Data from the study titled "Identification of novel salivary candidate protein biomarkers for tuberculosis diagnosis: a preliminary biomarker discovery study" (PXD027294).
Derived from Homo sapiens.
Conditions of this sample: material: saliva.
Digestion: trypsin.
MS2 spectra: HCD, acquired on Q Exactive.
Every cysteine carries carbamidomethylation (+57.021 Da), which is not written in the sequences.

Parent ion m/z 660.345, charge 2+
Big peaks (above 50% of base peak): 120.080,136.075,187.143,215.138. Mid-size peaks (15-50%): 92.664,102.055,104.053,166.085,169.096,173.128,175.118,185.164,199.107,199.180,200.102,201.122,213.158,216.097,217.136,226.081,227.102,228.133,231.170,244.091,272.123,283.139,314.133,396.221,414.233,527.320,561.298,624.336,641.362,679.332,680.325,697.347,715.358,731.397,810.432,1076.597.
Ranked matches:
1) TLAQLNPESSLF, probability 85%
Monoisotopic mass: 1318.6769 Da
Explained intensity: 38%
Bond coverage: 5 of 11
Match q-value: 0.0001
Protein match: Glucose-6-phosphate isomerase (GPI, P06744)
Specificity: one end was not made by the enzyme
Residues whose order the peaks leave open: T1-L2, A3-Q4, P7-L11
Annotation: 166.085 (y1), 679.332 (y6), 215.138 (b2), 414.233 (b4), 527.320 (b5), 641.362 (b6), 396.221 (b4-H2O), 624.336 (b6-NH3), 187.143 (a2), 314.133 (int PES), 102.055 (imm. E), 120.080 (imm. F)